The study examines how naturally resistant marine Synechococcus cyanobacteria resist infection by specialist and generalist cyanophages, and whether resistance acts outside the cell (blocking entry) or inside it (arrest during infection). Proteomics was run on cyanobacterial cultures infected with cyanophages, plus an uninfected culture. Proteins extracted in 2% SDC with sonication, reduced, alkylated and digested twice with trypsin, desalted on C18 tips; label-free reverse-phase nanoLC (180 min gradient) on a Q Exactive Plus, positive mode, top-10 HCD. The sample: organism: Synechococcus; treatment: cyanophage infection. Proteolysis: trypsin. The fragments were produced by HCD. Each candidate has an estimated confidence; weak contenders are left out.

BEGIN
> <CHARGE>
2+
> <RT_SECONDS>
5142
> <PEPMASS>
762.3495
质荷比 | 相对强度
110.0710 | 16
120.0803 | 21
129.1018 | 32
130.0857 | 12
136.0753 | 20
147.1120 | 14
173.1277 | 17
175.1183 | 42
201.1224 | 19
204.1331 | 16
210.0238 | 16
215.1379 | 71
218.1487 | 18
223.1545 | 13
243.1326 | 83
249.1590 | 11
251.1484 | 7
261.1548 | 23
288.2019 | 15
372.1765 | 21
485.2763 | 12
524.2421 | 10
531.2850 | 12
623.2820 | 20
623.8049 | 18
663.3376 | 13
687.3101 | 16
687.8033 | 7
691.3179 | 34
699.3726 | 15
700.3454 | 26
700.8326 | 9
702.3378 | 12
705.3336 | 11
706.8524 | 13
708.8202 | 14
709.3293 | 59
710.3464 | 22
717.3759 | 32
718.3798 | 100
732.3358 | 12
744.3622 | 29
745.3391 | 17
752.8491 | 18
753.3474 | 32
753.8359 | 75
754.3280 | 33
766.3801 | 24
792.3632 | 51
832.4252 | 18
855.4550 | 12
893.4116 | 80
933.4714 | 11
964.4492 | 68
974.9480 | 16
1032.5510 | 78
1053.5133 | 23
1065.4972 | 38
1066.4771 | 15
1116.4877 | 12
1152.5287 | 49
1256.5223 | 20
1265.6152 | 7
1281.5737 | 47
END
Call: LEESTATTC(cam)NEIR (0.99)
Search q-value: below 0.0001
Assignments: 175.1183 -> y_1, 215.1379 -> a_2, 243.1326 -> b_2, 288.2019 -> y_2, 372.1765 -> b_3, 524.2421 -> y_9-H2O(2+), 531.2850 -> y_4, 691.3179 -> y_5, 732.3358 -> b_7, 753.3474 -> parent-H2O(2+), 753.8359 -> parent-NH3(2+), 792.3632 -> y_6, 893.4116 -> y_7, 964.4492 -> y_8, 1065.4972 -> y_9, 1152.5287 -> y_10, 1281.5737 -> y_11